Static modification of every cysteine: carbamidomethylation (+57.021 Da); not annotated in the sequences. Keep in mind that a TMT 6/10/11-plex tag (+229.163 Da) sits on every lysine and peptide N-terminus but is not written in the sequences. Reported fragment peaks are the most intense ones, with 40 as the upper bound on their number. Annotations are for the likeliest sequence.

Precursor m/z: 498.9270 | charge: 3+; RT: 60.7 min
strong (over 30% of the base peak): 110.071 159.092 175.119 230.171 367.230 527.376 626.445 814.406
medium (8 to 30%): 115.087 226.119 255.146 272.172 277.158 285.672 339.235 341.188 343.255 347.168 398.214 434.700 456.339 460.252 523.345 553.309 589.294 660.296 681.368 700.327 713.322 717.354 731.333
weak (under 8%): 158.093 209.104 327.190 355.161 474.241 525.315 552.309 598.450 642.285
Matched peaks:
  175.119 y1
  347.168 y3
  460.252 y4
  589.294 y5
  717.354 y6
  814.406 y7
  367.230 b1
  553.309 b2
  277.158 b2^2
  681.368 b3
  341.188 b3^2
  158.093 y1-NH3
  700.327 y6-NH3
  339.235 a1
  525.315 a2
  226.119 int(QP)
  355.161 int(PQE)
  110.071 immonium H
  159.092 immonium W
  230.171 intact tag
Top hit: HWQPQELGDR (prob. 99%)
Modified residues: only the fixed ones | Elemental formula: C63[13C]4H100N19[15N]O19 | Source protein: Ribosomal protein L11 methyltransferase (prmA, Q31N39) | Position in protein: 97-106 | Species: Synechococcus elongatus | Precursor neutral mass: 1493.759 Da

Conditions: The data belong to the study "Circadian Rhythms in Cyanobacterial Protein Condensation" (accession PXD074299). The sample comes from Synechococcus elongatus PCC 7942 = FACHB-805. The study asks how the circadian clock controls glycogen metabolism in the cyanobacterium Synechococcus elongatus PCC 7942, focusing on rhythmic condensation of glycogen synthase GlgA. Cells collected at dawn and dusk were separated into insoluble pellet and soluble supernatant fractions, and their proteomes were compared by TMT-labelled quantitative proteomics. Recorded for this sample: strain: PCC 7942; time: dawn; extract: soluble supernatant fraction. Digestion of the proteins employed trypsin. Instrument: Orbitrap Fusion Lumos; fragmentation: HCD.